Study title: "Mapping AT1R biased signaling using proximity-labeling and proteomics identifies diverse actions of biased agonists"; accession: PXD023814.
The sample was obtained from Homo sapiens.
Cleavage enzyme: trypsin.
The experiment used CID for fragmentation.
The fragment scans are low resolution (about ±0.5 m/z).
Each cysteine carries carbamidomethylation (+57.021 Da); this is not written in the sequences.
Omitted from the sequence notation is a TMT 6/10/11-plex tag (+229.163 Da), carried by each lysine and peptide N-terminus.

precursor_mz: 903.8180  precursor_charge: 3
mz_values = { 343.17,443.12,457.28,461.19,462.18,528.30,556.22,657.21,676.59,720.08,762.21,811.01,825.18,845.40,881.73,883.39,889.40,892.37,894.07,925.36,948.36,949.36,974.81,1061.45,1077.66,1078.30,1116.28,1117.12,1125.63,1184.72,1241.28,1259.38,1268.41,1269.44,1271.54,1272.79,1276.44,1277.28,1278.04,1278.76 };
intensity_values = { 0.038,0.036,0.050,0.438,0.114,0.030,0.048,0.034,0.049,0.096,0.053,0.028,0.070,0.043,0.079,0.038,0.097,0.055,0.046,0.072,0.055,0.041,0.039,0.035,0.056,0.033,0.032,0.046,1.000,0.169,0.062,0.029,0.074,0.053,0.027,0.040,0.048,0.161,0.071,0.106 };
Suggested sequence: no confident match
Observed mass: 2708.432 Da